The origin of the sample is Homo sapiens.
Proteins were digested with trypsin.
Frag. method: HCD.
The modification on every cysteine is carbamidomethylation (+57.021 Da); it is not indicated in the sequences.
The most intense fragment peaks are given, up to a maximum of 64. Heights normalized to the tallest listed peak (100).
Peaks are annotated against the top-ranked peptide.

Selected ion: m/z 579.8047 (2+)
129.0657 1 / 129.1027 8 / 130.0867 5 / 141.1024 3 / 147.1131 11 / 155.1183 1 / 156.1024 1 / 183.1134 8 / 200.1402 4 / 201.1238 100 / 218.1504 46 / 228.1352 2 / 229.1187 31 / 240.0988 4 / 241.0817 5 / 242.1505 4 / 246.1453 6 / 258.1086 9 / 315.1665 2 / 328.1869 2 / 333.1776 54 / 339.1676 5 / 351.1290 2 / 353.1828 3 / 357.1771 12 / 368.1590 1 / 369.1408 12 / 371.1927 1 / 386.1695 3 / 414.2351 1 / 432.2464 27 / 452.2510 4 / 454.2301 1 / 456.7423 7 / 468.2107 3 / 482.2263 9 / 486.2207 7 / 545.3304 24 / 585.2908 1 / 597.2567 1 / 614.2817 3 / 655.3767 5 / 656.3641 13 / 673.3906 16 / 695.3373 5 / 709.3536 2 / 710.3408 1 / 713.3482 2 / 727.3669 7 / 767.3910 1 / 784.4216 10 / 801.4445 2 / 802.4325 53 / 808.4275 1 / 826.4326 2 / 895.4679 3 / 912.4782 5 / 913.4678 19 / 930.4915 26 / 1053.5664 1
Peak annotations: 147.1131: y(1) +K; 218.1504: y(2) +A; 333.1776: y(3) +D; 432.2464: y(4) +V; 545.3304: y(5) +L; 673.3906: y(6) +Q; 802.4325: y(7) +Q[+0.9840]; 930.4915: y(8) +Q; 229.1187: b(2) +DL; 357.1771: b(3) +Q; 486.2207: b(4) +Q[+0.9840]; 614.2817: b(5) +Q; 727.3669: b(6) +L; 826.4326: b(7) +V; 129.1027: y(1)-H2O; 130.0867: y(1)-NH3; 200.1402: y(2)-H2O; 315.1665: y(3)-H2O; 414.2351: y(4)-H2O; 655.3767: y(6)-H2O; 656.3641: y(6)-NH3; 784.4216: y(7)-H2O; 912.4782: y(8)-H2O; 913.4678: y(8)-NH3; 456.7423: y(8)-H2O^2; 339.1676: b(3)-H2O; 468.2107: b(4)-H2O; 597.2567: b(5)-NH3; 709.3536: b(6)-H2O; 710.3408: b(6)-NH3; 808.4275: b(7)-H2O; 201.1238: a(2); 242.1505: internal LQ; 258.1086: internal QQ[+0.9840]; 328.1869: internal LVD; 371.1927: internal LQQ[+0.9840]; 386.1695: internal QQ[+0.9840]Q
ID: DLQQ[+0.9840]QLVDAK
ID confidence: almost certain
Modifications: deamidation on Q4
Calculated monoisotopic mass: 1157.5928 Da
Precursor mass error: +1.7 ppm
Matched intensity: 87%
Taxon: Homo sapiens
Order not shown by the fragments: D1-L2